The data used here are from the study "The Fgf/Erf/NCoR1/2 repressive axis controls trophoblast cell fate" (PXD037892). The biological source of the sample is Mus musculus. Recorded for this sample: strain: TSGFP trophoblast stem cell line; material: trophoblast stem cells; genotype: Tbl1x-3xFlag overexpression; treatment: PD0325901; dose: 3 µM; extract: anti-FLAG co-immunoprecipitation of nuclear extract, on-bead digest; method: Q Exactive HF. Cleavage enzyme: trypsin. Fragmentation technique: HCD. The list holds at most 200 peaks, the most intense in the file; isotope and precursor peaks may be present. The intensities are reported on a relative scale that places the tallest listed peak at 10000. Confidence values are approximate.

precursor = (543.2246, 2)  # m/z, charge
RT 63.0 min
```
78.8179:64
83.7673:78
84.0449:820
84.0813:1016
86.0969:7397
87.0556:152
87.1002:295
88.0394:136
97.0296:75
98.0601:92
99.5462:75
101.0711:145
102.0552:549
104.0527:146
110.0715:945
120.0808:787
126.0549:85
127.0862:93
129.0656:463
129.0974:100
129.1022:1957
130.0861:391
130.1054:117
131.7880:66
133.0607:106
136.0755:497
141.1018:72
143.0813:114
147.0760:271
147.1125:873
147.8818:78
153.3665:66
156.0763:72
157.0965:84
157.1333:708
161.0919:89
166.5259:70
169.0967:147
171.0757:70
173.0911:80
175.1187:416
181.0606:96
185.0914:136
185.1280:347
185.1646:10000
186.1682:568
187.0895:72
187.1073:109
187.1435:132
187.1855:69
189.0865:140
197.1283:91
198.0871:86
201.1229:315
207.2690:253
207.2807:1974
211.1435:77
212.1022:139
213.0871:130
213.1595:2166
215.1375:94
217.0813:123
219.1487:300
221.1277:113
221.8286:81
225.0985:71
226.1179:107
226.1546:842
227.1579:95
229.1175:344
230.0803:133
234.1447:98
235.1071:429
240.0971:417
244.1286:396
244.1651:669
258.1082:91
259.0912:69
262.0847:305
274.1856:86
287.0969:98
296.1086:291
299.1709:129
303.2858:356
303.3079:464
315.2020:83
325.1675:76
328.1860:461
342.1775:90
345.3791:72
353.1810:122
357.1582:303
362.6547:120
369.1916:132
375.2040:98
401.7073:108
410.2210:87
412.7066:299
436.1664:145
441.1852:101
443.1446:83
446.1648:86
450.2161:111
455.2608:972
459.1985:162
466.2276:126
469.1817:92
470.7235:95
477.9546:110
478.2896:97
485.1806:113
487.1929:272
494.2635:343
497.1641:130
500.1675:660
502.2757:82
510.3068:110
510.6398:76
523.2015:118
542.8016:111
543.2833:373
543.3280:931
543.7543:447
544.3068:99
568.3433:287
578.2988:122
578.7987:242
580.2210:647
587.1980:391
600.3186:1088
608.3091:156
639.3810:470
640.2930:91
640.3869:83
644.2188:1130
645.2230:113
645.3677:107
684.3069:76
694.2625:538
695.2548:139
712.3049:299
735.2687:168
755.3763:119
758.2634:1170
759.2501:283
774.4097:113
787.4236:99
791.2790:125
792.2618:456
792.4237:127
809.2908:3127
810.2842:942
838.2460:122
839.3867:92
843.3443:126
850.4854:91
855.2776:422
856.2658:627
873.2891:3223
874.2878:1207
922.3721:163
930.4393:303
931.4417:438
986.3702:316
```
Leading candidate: VIDNGSGM(+15.99)C(+45.99)K (confident, 99%)
Modifications: oxidation on M8 and methylthio (MMTS) blocking on C9
Formula: C41H72N12O16S3
Precursor error: -0.5 ppm
Explained intensity: 58%
Backbone bonds with an ion: 9 of 9
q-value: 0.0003
Precursor neutral mass: 1084.435 Da
Termini: one end was not made by the enzyme
Residues whose order the peaks leave open: none
Identified fragments: a2 (185.1646) | imm L/I (86.0969) | y8 (873.2891) | y8-CH4SO (809.2908) | b2 (213.1595) | y1-H2O (129.1022) | y8 isotope (874.2878) | y7 (758.2634) | y6 (644.2188) | imm K-NH3 (84.0813) | y1 (147.1125) | y4 (500.1675) | y6-CH4SO (580.2210) | y8-NH3 (856.2658) | a2 isotope (186.1682) | y7-CH4SO (694.2625) | b3 (328.1860) | y8-H2O (855.2776) | y1-NH3 (130.0861) | y5 (587.1980) | ID internal (229.1175) | y9 (986.3702) | ID-CO internal (201.1229) | imm L/I isotope (87.1002) | y2 (296.1086) | y9-CH4SO (922.3721) | imm N (87.0556) | imm M (104.0527) | y4-CH4SO (436.1664) | imm D (88.0394) | y5-CH4SO (523.2015) | y1-H2O isotope (130.1054) | y6 isotope (645.2230) | y9-NH3 2+ (485.1806) | DNG internal (287.0969) | y3 (443.1446)